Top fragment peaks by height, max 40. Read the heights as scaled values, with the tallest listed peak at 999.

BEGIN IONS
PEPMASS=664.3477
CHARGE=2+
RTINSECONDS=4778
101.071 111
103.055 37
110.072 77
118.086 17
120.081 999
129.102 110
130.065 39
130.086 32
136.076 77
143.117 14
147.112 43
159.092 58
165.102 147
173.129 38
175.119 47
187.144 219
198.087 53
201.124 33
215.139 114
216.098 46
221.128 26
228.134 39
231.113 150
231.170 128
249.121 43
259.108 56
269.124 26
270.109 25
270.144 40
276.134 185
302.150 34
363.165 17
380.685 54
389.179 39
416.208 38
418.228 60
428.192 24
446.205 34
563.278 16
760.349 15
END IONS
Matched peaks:
imm(F): 120.081
int(TL-28): 187.144
b2: 276.134
int(FT-18): 231.113
y2: 231.170
int(TL): 215.139
imm(Q): 101.071
b2-17: 259.108
int(QS-18): 198.087
int(QS): 216.098
int(FT): 249.121
int(VQ): 228.134
int(TV-28): 173.129
b4-18: 446.205
int(TV): 201.124
int(FT-28): 221.128
y1: 118.086
b3: 363.165
b5: 563.278
Candidate: FQSTVQSAFTLV (fairly high, 90%)
Chemical formula: C61H94N14O19
Monoisotopic mass: 1326.6820 Da
Precursor error: -0.8 ppm
Matched intensity: 69%
Bond coverage: 5 of 11
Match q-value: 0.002
Neutral mass: 1326.681 Da

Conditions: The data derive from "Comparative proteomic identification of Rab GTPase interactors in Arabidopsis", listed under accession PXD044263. The sample derives from Arabidopsis thaliana. The sample: strain: Col-0; material: roots; treatment: naphthyl acetic acid; dose: 5 µM; time: 3 days after treatment (17 days growth); medium: 0.3x Murashige and Skoog, 1% sucrose, liquid; extract: anti-GFP co-immunoprecipitation of crosslinked microsomes. Digested with trypsin. The mass spectrometer used for acquisition was Q Exactive.